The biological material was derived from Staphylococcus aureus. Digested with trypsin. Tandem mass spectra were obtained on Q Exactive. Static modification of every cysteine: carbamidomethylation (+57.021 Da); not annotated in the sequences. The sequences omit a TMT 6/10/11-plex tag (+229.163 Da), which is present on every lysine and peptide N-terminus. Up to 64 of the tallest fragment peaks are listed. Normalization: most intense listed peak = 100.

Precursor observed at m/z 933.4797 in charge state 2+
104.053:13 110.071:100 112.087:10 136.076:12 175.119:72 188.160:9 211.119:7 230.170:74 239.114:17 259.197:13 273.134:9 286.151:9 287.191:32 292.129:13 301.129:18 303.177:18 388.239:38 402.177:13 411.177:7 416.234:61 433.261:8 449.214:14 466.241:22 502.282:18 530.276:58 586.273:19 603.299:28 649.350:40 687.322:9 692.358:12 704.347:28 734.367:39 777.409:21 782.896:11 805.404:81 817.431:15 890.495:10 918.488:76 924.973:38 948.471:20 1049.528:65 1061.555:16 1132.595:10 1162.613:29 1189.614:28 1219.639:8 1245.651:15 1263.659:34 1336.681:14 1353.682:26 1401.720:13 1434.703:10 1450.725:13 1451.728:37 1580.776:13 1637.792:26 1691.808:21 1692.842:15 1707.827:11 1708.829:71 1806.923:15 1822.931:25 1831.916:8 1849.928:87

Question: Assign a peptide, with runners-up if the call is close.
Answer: GENFGALMITHYQR
Conf.: near certain, 99%
Lower-ranked matches: none

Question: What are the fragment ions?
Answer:
m/z 104.053: imm(M)
m/z 110.071: imm(H)
m/z 112.087: imm(R-NH3)
m/z 136.076: imm(Y)
m/z 175.119: y1
m/z 211.119: int. TH-CO
m/z 230.170: cleaved tag
m/z 239.114: int. TH
m/z 259.197: a1
m/z 273.134: int. HY-CO
m/z 286.151: y2-NH3
m/z 287.191: b1
m/z 292.129: int. YQ
m/z 301.129: int. HY
m/z 303.177: y2
m/z 388.239: a2
m/z 402.177: int. THY
m/z 416.234: b2
m/z 449.214: y3-NH3
m/z 466.241: y3
m/z 502.282: a3
m/z 530.276: b3
m/z 586.273: y4-NH3
m/z 603.299: y4
m/z 687.322: y5-NH3
m/z 704.347: y5
m/z 734.367: b5
m/z 777.409: a6
m/z 805.404: b6
m/z 817.431: y6
m/z 890.495: a7
m/z 918.488: b7
m/z 924.973: p-NH3^2
m/z 948.471: y7
m/z 1049.528: b8
m/z 1061.555: y8
m/z 1132.595: y9
m/z 1162.613: b9
m/z 1189.614: y10
m/z 1245.651: b10-H2O
m/z 1263.659: b10
m/z 1336.681: y11
m/z 1450.725: y12

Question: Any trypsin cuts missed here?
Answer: None were missed.

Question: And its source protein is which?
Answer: ABC superfamily ATP binding cassette transporter, ABC protein (sufC, A0A0D1IDK8), residues 194 to 207 (shared; other genes: 2).

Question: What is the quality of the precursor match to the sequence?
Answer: A theoretical m/z of 933.4801 puts the error at -0.5 ppm.